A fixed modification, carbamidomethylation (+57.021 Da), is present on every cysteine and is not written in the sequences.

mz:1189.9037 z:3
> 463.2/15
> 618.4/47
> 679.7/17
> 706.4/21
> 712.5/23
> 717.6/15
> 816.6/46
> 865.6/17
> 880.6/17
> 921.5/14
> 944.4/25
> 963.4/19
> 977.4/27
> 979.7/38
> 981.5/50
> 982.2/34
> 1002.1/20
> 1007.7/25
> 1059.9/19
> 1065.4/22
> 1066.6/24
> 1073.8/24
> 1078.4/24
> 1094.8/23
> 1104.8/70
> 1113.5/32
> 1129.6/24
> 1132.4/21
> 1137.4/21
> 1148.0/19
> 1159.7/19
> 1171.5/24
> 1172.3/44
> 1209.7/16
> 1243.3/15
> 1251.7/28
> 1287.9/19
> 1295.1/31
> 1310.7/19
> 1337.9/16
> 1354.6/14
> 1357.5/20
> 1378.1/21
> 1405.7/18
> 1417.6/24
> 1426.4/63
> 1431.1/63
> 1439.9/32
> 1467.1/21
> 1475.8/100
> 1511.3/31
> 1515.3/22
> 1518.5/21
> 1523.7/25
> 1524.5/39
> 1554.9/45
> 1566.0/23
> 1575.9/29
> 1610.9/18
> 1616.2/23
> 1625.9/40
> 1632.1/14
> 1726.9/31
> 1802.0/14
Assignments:
ion	m/z
y6	618.4
y7	717.6
y8	816.6
y9	979.7
y10	1066.6
y12	1310.7
y13	1439.9
y14	1554.9
y15	1625.9
y16	1726.9
y18^2	1002.1
y19^2	1059.9
b8	880.6
b10	1094.8
b11	1209.7
b12	1337.9
b14	1566.0
b16^2	921.5
b18^2	1007.7
b19^2	1065.4
b20^2	1129.6
b22^2	1251.7
b23^2	1295.1
b25^2	1426.4
b26^2	1475.8
b27^2	1511.3
b29^2	1610.9
b26-H2O^2	1467.1
Proposed peptides:
1. KVDLDTHAITDQIDYLTADEEDSYVVAQANSK, probability 0.99
Elemental formula: C153H239N39O59
Calculated monoisotopic mass: 3566.6900 Da
Matched intensity: 48%
Cleavages seen: 18 of 31
Protein match: DNA-directed RNA polymerase subunit beta (rpoB, A6QEJ4)
Location: 548-579
Species: Staphylococcus aureus
Precursor neutral mass: 3566.689 Da

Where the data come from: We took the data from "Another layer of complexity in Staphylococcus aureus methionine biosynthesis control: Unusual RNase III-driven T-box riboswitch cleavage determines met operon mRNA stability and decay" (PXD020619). The sample analysed here came from Staphylococcus aureus subsp. aureus str. Newman. Sample details: strain: Newman; material: cells; medium: chemically defined medium without methionine; treatment: methionine addition after methionine deprivation; dose: 10 mM methionine. The proteins underwent trypsin digestion. Fragment m/z values are accurate only to about 0.5.